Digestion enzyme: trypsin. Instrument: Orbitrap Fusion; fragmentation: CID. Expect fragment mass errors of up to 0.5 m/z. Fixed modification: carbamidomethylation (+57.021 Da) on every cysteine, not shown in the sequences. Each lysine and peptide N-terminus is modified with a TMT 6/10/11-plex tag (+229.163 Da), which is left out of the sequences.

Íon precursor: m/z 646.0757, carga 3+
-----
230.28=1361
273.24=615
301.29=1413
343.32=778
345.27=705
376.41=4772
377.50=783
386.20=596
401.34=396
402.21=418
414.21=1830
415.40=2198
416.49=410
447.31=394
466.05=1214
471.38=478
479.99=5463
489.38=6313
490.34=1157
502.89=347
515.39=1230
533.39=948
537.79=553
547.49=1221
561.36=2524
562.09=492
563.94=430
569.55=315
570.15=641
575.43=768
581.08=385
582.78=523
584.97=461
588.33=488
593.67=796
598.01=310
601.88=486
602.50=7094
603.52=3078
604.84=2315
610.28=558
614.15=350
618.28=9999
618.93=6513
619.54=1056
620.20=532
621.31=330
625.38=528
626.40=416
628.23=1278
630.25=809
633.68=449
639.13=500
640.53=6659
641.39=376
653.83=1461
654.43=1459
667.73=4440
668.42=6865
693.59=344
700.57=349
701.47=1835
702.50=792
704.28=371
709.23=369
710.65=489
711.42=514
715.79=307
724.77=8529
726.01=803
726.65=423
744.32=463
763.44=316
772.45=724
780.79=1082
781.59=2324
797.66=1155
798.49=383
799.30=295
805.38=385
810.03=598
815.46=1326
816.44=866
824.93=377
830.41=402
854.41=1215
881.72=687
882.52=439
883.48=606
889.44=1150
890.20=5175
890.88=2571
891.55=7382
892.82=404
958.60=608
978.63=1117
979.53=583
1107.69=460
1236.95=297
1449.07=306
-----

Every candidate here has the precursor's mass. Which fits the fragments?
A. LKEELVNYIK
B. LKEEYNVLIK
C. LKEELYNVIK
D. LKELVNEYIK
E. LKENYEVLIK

The peptide is LKEEYNVLIK (B).

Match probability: 0.99
Interpreted peaks:
b1+	343.32
y1+	376.41
y1+ isotope	377.50
b3++	415.40
b4++	479.99
y2+	489.38
y2+ isotope	490.34
b5++	561.36
y3+	602.50
y3+ isotope	603.52
b6++	618.28
y8++	618.93
p-H2O+++	640.53
b7++	667.73
b2+	700.57
y4+	701.47
y4+ isotope	702.50
b8++	724.77
b9++	780.79
y9++	797.66
y5+	815.46
y5+ isotope	816.44
b4+	958.60
y6+	978.63
y6+ isotope	979.53
y7+	1107.69